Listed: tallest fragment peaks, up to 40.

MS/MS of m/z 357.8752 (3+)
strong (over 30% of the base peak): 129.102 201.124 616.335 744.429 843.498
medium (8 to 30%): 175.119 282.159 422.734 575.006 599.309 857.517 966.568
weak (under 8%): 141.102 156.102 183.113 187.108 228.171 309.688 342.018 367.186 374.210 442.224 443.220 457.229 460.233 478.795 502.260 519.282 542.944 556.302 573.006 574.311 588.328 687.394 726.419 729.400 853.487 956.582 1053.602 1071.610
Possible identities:
  DIVKPGMRR [almost certain, 99%]
Precursor error: +1.8 ppm
Explained intensity: 68%
Protein's organism: Homo sapiens
Residues the ladder does not order: G6-R8
Annotation: y1 175.119, a2 201.124, int. VK 228.171, int. PGMR 442.224, y8++ 478.795, y4-NH3 502.260, y4 519.282, y5-NH3 599.309, y5 616.335, y6 744.429, y7 843.498, y8 956.582, p 1071.610

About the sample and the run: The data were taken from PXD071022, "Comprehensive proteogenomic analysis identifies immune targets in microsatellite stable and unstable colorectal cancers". This sample is of Homo sapiens origin. A protease was not used on the sample before the peptides were measured. The instrument in this experiment was Orbitrap Ascend.